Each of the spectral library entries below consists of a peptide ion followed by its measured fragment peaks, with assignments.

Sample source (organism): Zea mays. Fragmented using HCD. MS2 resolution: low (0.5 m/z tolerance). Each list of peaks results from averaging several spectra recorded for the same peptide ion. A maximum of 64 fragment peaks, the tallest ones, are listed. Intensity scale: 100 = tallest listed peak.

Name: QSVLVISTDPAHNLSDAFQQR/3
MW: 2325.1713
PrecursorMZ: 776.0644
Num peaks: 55
199.2 8 b_2-NH3
213.2 16
252.2 10
298.2 11 b_3-NH3
312.3 5
375.3 6
382.3 6
383.3 15
399.3 6
410.3 19 b_4-H2O
420.3 6
421.3 3
431.3 7 y_3
516.3 4
578.4 7 y_4
608.6 35 y_10^2+
609.4 8
622.5 6 b_6-H2O
640.6 3 b_6
648.8 6
649.5 43 y_5
650.4 12 y_5 iso1
692.6 100 y_12^2+
764.5 16 y_6
770.4 20 precursor-H2O^3+
800.7 13 y_14^2+
801.5 3
826.6 6
834.8 5
845.1 8
851.5 36 y_7
859.6 5
860.6 8
861.5 8
900.7 74 y_16^2+
925.6 13 b_9-H2O
941.7 6
950.2 44 y_17^2+
951.2 10
964.6 26 y_8
965.5 10 y_8 iso1
966.5 3
1006.8 27 y_18^2+
1007.6 8
1061.6 6 y_9-NH3
1062.6 3 y_9-NH3 iso1
1078.6 49 y_9
1079.6 21 y_9 iso1
1080.6 6
1117.7 4
1193.7 5
1194.7 4
1215.7 17 y_10
1383.8 26 y_12
1384.8 14 y_12 iso1
Probability: 99%